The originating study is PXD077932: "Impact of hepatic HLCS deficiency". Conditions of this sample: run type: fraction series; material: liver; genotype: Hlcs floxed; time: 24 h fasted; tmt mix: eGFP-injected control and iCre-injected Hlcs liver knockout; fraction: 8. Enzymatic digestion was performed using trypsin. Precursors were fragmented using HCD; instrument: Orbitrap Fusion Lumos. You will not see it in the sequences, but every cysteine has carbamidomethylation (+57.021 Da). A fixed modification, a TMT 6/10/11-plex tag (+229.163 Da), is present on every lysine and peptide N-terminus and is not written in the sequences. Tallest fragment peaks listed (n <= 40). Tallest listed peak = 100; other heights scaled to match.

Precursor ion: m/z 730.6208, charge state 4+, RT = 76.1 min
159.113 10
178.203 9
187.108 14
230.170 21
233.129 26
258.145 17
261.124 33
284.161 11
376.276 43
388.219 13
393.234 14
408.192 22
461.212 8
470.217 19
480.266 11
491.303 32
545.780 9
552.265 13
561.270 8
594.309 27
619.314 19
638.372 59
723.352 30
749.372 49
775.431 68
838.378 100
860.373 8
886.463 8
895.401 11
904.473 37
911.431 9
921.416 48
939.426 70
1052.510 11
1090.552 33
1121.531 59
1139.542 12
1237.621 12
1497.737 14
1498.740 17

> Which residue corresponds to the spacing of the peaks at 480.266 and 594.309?
The interval measures 114.043 and matches asparagine (N), residue mass 114.043.

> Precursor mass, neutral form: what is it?
It comes to 2918.454 Da, via (m/z − 1.00728) × 4.

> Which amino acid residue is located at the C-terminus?
K, that is, lysine.

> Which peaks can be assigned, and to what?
{"376.28": "y1 +K", "491.30": "y2 +D", "638.37": "y3 +F", "775.43": "y4 +H", "388.22": "y4++", "904.47": "y5 +E", "1090.55": "y6 +W", "545.78": "y6++", "1237.62": "y7 +F", "619.31": "y7++", "1497.74": "y9 +PY", "749.37": "y9++", "393.23": "b1 +Y", "480.27": "b2 +S", "594.31": "b3 +N", "723.35": "b4 +E", "838.38": "b5 +D", "939.43": "b6 +T", "1052.51": "b7 +L", "1139.54": "b8 +S", "886.46": "y5-H2O", "921.42": "b6-H2O", "1121.53": "b8-H2O", "911.43": "a6", "159.11": "int SV-CO", "187.11": "int SV", "233.13": "int PY-CO", "258.15": "int SVA", "261.12": "int PY", "408.19": "int PYF", "860.37": "int PYFWEH", "230.17": "cleaved tag", "1498.74": "y9 M+1"}

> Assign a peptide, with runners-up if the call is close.
YSNEDTLSVALPYFWEHFDK
Assignment confidence: 99%

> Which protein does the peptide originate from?
Elongation factor 1-gamma (Eef1g, Q9D8N0), residues 297 to 316.

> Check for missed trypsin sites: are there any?
None were missed.

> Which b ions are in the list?
b1, b2, b3, b4, b5, b6, b7 and b8.

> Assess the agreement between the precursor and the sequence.
The m/z should be 730.6206 in theory, so the error is +0.3 ppm.